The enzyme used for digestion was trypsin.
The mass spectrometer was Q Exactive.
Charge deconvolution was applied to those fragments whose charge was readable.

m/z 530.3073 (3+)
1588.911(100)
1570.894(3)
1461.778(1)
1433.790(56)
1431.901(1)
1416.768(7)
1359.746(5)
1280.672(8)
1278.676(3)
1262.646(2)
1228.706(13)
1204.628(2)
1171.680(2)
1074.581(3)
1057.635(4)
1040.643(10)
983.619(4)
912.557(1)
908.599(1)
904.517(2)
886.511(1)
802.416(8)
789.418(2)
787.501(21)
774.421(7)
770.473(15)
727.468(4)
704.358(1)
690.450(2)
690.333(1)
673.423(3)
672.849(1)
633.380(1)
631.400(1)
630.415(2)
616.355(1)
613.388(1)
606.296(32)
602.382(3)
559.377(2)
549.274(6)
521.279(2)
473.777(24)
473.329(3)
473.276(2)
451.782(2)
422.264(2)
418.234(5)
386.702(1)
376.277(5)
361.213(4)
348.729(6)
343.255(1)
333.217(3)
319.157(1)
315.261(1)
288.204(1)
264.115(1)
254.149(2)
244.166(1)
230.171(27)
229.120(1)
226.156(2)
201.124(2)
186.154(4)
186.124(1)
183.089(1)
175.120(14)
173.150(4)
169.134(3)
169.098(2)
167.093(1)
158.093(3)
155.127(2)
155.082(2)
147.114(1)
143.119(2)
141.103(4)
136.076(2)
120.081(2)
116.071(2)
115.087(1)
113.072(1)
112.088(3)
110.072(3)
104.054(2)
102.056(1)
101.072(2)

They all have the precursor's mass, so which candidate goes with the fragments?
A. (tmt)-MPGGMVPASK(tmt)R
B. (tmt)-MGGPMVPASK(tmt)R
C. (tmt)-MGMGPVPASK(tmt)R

The answer is C, (tmt)-MGMGPVPASK(tmt)R.

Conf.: 99%
Marked peaks: immonium M = 104.05, immonium R-NH3 = 112.09, y1-NH3 = 158.09, y1 = 175.12, tag ion = 230.17, int GPV = 254.15, a1 = 333.22, b1 = 361.21, b2 = 418.23, a3 = 521.28, b3 = 549.27, y3-NH3 = 602.38, b4 = 606.30, int PASK(tmt) = 613.39, y4-NH3 = 673.42, y4 = 690.45, y5-NH3 = 770.47, a6 = 774.42, y5 = 787.50, b6 = 802.42, y7 = 983.62, y8 = 1040.64, y9 = 1171.68, y10 = 1228.71, precursor = 1588.91